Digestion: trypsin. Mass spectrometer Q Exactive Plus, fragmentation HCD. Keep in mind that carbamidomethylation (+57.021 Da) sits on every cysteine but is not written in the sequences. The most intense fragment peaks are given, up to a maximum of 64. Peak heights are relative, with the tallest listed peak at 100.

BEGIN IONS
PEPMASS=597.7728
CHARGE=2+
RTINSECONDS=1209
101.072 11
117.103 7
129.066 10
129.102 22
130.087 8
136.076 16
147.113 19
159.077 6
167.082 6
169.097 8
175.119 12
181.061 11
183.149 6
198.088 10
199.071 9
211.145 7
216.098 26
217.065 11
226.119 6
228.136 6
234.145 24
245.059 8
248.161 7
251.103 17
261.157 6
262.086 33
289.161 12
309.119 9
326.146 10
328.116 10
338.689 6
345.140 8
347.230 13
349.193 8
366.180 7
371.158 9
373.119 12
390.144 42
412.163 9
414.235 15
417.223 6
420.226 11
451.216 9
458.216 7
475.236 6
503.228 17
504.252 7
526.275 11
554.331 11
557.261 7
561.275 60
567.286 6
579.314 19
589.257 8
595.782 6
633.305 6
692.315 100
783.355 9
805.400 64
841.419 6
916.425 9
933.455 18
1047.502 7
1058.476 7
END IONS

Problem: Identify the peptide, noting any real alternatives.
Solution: M(+15.99)NQIMGSQGGR, 0.99

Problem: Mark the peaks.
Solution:
m/z 101.072: immonium Q
m/z 175.119: y(1)
m/z 198.088: b(2)-64
m/z 216.098: internal-SQ
m/z 245.059: b(2)-17
m/z 262.086: b(2)
m/z 289.161: y(3)
m/z 326.146: b(3)-64
m/z 373.119: b(3)-17
m/z 390.144: b(3)
m/z 417.223: y(4)
m/z 475.236: a(4)
m/z 503.228: b(4)
m/z 504.252: y(5)
m/z 561.275: y(6)
m/z 589.257: parent-17^2+
m/z 692.315: y(7)
m/z 805.400: y(8)
m/z 916.425: y(9)-17
m/z 933.455: y(9)
m/z 1047.502: y(10)

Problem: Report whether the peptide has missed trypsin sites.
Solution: Missed cleavages: none.

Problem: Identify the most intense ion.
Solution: Peak m/z 692.315 -> y(7): the last 7 residues (MGSQGGR), charge 1+.

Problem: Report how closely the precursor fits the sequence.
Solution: With a calculated m/z of 597.7713, the error comes to +2.4 ppm.